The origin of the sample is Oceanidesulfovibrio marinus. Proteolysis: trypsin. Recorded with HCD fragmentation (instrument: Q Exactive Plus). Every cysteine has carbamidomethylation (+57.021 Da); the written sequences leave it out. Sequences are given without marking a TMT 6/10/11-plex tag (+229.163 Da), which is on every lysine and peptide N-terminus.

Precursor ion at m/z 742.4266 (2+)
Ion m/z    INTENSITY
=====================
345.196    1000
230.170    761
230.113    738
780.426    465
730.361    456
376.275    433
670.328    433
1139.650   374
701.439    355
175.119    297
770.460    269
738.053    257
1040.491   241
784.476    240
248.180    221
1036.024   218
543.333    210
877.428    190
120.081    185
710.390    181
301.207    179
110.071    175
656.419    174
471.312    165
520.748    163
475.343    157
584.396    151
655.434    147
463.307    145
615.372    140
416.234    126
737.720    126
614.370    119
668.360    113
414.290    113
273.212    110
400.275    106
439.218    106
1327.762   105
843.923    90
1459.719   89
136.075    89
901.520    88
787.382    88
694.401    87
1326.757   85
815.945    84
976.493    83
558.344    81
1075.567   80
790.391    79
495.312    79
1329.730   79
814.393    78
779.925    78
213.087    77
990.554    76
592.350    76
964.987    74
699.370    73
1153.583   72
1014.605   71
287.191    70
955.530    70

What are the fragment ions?
376.275,y1
463.307,y2
592.350,y3
955.530,y6
1139.650,y8
345.196,b1
416.234,b2
136.075,immonium Y
230.170,whole tag

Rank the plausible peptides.
- DAISYIESK	99%
Further peaks fit a co-eluting peptide: GLALAEPEVK, 2+, precursor 742.96. Ions: b2 400.275, b3 471.312, y2 475.343, b4 584.396, b5 655.434, y4 701.439, b6 784.476, y6 901.520, y7 1014.605